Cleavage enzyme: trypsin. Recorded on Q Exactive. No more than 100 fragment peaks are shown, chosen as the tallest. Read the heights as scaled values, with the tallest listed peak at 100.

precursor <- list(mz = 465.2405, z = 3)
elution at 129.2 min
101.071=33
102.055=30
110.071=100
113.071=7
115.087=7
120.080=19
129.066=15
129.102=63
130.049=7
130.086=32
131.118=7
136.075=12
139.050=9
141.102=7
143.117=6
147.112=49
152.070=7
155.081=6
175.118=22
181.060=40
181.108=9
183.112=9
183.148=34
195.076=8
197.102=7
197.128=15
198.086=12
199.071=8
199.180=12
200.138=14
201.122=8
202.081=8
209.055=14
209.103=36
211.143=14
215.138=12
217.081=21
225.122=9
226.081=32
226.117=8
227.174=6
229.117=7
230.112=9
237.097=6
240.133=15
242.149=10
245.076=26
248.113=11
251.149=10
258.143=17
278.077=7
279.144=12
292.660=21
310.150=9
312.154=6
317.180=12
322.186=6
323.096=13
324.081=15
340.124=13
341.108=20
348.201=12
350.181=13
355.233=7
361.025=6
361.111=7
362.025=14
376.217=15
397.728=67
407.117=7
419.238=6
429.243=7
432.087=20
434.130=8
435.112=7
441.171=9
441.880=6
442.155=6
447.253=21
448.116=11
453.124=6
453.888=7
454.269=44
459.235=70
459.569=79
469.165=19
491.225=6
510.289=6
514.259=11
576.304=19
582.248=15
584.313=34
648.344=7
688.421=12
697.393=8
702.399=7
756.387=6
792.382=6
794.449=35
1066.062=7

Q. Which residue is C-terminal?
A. The residue is lysine (K).

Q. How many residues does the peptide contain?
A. 12 residues long.

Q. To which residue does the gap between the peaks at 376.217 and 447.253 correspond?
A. A gap of 71.036 fits alanine (A), residue mass 71.037.

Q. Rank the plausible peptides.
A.
1. QNDELPIHATQK [confident]

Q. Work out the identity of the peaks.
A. 101.071 = a1; 102.055 = E immonium; 110.071 = H immonium; 129.102 = y1-H2O; 130.086 = y1-NH3; 147.112 = y1; 181.108 = internal-HA-CO; 183.148 = internal-LP-CO; 209.103 = internal-HA; 211.143 = internal-LP; 217.081 = internal-DE-CO; 226.081 = b2-NH3; 230.112 = internal-TQ; 245.076 = internal-DE; 251.149 = internal-IH; 258.143 = y2-NH3; 292.660 = y5++; 310.150 = internal-HAT; 322.186 = internal-IHA; 340.124 = b3-H2O; 341.108 = b3-NH3; 348.201 = internal-PIH; 376.217 = y3; 397.728 = y7++; 419.238 = internal-PIHA; 429.243 = y4-H2O; 447.253 = y4; 454.269 = y8++; 459.235 = p-H2O+++; 459.569 = p-H2O+++ isotope; 469.165 = b4-H2O; 576.304 = y10++; 582.248 = b5-H2O; 584.313 = y5; 648.344 = internal-PIHATQ; 697.393 = y6; 792.382 = b7-H2O; 794.449 = y7

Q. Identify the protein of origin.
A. UNC-52/Perlecan, putative (Bm8494, A0A4E9FES7), residues 1664 to 1675.

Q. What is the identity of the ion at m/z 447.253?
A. m/z 447.253 represents y4, namely the last 4 residues (ATQK), charge 1+.

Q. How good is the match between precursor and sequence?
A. Since the calculated m/z is 465.2405, the error works out to -0.1 ppm.